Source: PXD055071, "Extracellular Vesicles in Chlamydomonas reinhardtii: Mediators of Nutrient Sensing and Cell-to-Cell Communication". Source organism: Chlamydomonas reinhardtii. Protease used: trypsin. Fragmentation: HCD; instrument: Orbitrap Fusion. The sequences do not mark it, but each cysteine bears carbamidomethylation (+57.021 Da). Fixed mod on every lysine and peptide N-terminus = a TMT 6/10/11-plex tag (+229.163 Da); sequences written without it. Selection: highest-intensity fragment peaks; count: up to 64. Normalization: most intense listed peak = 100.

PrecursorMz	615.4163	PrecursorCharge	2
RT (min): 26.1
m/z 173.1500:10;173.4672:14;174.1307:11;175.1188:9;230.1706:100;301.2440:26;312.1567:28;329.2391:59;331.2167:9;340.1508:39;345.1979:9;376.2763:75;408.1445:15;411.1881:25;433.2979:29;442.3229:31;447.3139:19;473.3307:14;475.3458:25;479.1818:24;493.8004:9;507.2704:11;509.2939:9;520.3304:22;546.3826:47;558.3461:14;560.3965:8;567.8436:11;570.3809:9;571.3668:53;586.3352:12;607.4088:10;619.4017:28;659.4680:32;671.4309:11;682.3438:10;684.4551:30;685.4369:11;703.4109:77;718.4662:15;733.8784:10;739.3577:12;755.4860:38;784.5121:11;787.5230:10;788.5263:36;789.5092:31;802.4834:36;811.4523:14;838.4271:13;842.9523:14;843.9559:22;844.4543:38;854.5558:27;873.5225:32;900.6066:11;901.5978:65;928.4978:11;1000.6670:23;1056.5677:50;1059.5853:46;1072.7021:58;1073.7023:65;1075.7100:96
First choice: VIEIAVK
Confidence: 65%
Could also be: IVEIAVK (confidence 10%)
Observed mass: 1228.818 Da
Ion assignments (top candidate): 230.1706 tag ion, 301.2440 a1, 329.2391 b1, 376.2763 y1, 442.3229 b2, 475.3458 y2, 546.3826 y3, 571.3668 b3, 659.4680 y4, 684.4551 b4, 755.4860 b5, 854.5558 b6, 901.5978 y6